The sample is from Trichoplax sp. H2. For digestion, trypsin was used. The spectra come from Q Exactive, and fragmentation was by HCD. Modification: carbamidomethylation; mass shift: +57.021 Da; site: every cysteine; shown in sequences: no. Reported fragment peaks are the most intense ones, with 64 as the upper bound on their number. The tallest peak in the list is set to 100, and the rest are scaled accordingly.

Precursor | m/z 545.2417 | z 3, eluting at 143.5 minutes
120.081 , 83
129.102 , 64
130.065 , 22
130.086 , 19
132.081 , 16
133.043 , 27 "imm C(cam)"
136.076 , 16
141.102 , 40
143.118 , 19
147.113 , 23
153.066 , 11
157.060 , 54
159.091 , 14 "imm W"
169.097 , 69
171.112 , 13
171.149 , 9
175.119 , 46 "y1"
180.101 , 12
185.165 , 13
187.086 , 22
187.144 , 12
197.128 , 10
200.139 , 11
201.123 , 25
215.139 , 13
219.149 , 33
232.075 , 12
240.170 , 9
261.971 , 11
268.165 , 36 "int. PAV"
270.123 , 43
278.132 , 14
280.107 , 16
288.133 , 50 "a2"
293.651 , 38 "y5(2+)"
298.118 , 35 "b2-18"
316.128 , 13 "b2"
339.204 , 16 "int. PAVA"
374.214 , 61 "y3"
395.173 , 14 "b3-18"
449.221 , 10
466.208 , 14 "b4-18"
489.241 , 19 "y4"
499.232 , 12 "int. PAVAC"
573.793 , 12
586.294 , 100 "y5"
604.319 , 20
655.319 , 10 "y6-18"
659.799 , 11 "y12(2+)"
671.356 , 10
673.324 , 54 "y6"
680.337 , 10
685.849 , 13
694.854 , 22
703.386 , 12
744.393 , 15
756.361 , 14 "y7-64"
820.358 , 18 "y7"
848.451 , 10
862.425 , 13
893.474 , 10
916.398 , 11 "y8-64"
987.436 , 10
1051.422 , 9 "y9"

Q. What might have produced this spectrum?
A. EWPAVACM[+15.9949]SPDAQR (99%)

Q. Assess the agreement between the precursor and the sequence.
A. The deviation from the calculated m/z of 545.2414 is +0.5 ppm.